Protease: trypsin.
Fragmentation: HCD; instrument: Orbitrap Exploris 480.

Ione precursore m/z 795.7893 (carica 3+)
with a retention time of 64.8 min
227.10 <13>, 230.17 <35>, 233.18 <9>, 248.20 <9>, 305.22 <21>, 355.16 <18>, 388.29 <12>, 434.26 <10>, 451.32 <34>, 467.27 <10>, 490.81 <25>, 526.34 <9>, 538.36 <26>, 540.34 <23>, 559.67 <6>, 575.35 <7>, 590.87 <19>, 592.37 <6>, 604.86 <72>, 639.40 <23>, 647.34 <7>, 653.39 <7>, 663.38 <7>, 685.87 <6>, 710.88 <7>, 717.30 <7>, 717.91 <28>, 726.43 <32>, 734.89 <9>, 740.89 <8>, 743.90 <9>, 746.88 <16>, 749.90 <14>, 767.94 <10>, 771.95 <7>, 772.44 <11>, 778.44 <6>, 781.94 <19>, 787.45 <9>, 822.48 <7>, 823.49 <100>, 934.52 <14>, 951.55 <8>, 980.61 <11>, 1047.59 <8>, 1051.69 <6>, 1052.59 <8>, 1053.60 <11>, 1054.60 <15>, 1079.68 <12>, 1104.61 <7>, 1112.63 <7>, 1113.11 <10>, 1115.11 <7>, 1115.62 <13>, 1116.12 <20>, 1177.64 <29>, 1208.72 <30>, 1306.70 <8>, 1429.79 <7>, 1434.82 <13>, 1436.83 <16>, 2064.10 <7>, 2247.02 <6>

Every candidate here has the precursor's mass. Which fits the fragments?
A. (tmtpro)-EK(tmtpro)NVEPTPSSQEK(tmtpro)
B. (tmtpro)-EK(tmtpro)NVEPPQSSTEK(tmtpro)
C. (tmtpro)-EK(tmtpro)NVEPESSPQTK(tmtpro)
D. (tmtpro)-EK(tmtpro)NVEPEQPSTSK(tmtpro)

Candidate D. Series b and y, matched ions: 11 for A, 11 for B, 14 for C and 19 for D.

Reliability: near certain, 99%
Assigned peaks: 227.10 -> int. EP | 305.22 -> intact tag | 355.16 -> int. PEQ | 434.26 -> b1 | 451.32 -> y1 | 467.27 -> y6-H2O(2+) | 490.81 -> b3(2+) | 538.36 -> y2 | 540.34 -> b4(2+) | 604.86 -> b5(2+) | 639.40 -> y3 | 653.39 -> b6(2+) | 717.91 -> b7(2+) | 726.43 -> y4 | 781.94 -> b8(2+) | 823.49 -> y5 | 934.52 -> y6-NH3 | 951.55 -> y6 | 980.61 -> b3 | 1051.69 -> a4 | 1079.68 -> b4 | 1177.64 -> y8 | 1208.72 -> b5 | 1306.70 -> y9 | 1434.82 -> b7